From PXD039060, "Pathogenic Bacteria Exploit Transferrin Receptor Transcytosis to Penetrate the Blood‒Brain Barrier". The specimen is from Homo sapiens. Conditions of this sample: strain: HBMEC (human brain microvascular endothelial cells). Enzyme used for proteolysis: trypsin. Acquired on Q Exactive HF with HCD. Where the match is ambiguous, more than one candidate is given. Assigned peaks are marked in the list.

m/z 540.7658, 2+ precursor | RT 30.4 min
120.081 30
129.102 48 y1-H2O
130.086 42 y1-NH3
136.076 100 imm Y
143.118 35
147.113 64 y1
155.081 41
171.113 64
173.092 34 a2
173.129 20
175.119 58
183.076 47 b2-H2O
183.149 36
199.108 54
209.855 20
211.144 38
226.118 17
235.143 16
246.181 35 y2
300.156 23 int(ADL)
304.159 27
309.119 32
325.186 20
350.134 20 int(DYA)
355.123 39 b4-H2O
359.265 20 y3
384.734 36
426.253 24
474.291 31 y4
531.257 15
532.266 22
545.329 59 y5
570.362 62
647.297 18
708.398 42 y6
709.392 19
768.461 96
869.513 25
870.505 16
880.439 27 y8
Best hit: EAGDYADLVK
Assignment confidence: 0.99
Could also be: nothing close
Chemical formula: C47H73N11O18; Calculated mass: 1079.5135 Da; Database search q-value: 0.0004; Taxon: Homo sapiens; Observed mass: 1079.517 Da